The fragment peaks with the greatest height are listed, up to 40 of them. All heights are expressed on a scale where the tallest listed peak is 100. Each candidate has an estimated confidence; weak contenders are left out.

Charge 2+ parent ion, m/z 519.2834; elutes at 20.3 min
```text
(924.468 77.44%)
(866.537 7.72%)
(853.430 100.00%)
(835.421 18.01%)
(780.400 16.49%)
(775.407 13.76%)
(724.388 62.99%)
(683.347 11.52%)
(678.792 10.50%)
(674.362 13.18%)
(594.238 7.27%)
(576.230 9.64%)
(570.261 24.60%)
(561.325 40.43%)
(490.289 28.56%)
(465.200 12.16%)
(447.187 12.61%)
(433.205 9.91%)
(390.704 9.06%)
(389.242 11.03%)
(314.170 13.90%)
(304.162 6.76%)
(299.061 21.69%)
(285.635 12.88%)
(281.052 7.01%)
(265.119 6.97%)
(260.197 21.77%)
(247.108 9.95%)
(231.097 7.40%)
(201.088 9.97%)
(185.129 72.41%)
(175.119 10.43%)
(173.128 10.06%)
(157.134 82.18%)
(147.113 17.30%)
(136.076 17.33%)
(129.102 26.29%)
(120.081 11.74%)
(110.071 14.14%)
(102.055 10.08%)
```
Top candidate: LAEYATEIK 90%
PTMs: none
Calculated mass: 1036.5441 Da
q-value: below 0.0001
Protein: Uridylate kinase (pyrH, F0RC26)
Protein's organism: Cellulophaga lytica
Measured neutral mass: 1036.552 Da
Marked peaks:
mz,ion
102.055,imm. E
129.102,y1-H2O
136.076,imm. Y
147.113,y1
157.134,a2
185.129,b2
201.088,int(AE)
231.097,int(TE)
260.197,y2
314.170,b3
389.242,y3
465.200,int(EYAT)
490.289,y4
561.325,y5
724.388,y6
835.421,y7-H2O
853.430,y7
924.468,y8

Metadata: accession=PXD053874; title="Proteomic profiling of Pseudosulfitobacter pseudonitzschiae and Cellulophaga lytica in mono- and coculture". Species listed for the study: Cellulophaga lytica and Pseudosulfitobacter pseudonitzschiae. Conditions of this sample: material: cells from agar colonies; medium: RMAR agar (1.2% agar). Digestion of the proteins employed trypsin. The measurements used Orbitrap Exploris 480 as the mass spectrometer and HCD for fragmentation.